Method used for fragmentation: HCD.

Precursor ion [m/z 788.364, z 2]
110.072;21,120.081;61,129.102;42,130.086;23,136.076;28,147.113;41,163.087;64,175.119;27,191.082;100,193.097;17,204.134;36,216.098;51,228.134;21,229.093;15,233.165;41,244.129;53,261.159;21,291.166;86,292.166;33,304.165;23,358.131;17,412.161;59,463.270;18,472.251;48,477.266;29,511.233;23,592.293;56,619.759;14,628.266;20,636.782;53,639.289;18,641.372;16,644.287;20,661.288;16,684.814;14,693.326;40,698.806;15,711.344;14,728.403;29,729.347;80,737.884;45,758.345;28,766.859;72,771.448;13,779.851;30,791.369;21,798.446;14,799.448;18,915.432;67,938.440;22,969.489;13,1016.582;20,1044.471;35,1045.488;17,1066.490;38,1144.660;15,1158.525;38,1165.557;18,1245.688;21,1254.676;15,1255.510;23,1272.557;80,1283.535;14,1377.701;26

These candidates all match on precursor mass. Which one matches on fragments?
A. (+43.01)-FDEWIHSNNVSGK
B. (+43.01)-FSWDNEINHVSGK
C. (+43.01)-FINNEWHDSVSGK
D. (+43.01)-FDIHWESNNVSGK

Chosen: C ((+43.01)-FINNEWHDSVSGK). Matched b and y fragment ions: 5 for A, 5 for B, 15 for C and 5 for D.

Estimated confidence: secure, 99%
What each peak is: 110.072 is H immonium | 120.081 is F immonium | 129.102 is y1-H2O | 130.086 is y1-NH3 | 147.113 is y1 | 163.087 is a1 | 191.082 is b1 | 204.134 is y2 | 228.134 is IN internal | 229.093 is NN internal | 244.129 is VSG internal | 291.166 is y3 | 304.165 is b2 | 477.266 is y5 | 592.293 is y6 | 628.266 is y11-NH3^2+ | 636.782 is y11^2+ | 661.288 is b5 | 684.814 is y12-NH3^2+ | 693.326 is y12^2+ | 711.344 is y7-H2O | 729.347 is y7 | 779.851 is prec-NH3^2+ | 915.432 is y8 | 1044.471 is y9 | 1158.525 is y10 | 1272.557 is y11